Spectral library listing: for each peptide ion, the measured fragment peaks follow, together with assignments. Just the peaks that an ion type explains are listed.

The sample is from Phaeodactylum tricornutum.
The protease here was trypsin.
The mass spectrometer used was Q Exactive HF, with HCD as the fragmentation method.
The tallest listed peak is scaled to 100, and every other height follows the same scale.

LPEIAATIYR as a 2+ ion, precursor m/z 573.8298
{102.055, 9.4%} Imm-E
{136.075, 18.0%} Imm-Y
{158.092, 10.4%} y1-NH3
{175.119, 49.0%} y1
{183.149, 23.8%} a2
{211.144, 26.7%} b2
{226.118, 13.7%} internal AAT-H2O
{244.130, 11.7%} internal AAT
{312.190, 6.8%} a3
{321.156, 15.8%} y2-NH3
{338.182, 11.8%} y2
{340.186, 49.0%} b3
{411.224, 12.8%} internal PEIA
{552.309, 16.9%} y4
{623.350, 45.5%} y5
{694.387, 100.0%} y6
{807.472, 87.2%} y7
{918.508, 27.8%} y8-H2O
{936.513, 72.4%} y8
{1033.568, 17.5%} y9
Estimated probability: 99%